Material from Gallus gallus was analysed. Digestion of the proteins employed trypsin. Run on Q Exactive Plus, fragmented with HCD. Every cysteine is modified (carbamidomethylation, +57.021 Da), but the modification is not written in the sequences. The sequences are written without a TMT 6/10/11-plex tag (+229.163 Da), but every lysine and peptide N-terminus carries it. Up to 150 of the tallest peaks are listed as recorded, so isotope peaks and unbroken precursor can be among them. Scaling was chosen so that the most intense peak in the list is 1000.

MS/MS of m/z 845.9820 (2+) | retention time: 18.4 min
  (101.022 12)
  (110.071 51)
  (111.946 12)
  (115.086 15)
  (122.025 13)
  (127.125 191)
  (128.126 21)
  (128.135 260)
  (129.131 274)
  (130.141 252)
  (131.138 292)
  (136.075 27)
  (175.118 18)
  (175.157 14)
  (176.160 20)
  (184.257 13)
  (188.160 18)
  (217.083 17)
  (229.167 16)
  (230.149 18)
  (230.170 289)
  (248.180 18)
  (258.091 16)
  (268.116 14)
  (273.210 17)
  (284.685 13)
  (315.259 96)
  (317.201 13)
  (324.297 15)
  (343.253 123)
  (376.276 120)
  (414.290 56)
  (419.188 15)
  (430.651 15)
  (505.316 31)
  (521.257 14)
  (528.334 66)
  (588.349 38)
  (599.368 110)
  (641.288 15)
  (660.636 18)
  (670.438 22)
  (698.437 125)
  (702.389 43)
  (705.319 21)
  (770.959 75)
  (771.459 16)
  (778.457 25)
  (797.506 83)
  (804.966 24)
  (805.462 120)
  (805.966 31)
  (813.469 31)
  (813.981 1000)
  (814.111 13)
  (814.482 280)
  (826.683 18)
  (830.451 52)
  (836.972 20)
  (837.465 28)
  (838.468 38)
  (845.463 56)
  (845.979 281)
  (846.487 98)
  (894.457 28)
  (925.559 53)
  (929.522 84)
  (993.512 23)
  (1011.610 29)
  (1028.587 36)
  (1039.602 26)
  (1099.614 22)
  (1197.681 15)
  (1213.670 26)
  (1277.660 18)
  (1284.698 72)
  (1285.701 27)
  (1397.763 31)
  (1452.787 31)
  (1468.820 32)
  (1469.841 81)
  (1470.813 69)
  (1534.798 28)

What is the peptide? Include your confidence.
IANAVVQNM[Oxidation]EK, near certain

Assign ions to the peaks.
parent-CH4SO^2 (813.981), reporter ion (131.138), tag ion (230.170), parent^2 (845.979), parent-CH4SO^2 M+1 (814.482), reporter ion (129.131), reporter ion (128.135), reporter ion (130.141), reporter ion (127.125), b5 (698.437), b1 (343.253), y1 (376.276), b4 (599.368), parent^2 M+1 (846.487), a1 (315.259), y6-CH4SO (929.522), b6 (797.506), y10-CH4SO (1284.698), b3 (528.334), b2 (414.290), b7 (925.559), y5-CH4SO (830.451), y3-CH4SO (588.349), y7-CH4SO (1028.587), y2 (505.316), a8 (1011.610), y5 (894.457), parent-NH3^2 (837.465), y10-CH4SO M+1 (1285.701), y9-CH4SO (1213.670), b8 (1039.602), y6 (993.512), a5 (670.438), reporter ion (128.126), parent-H2O^2 (836.972), y9 (1277.660)

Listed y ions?
y1, y2, y5, y6 and y9.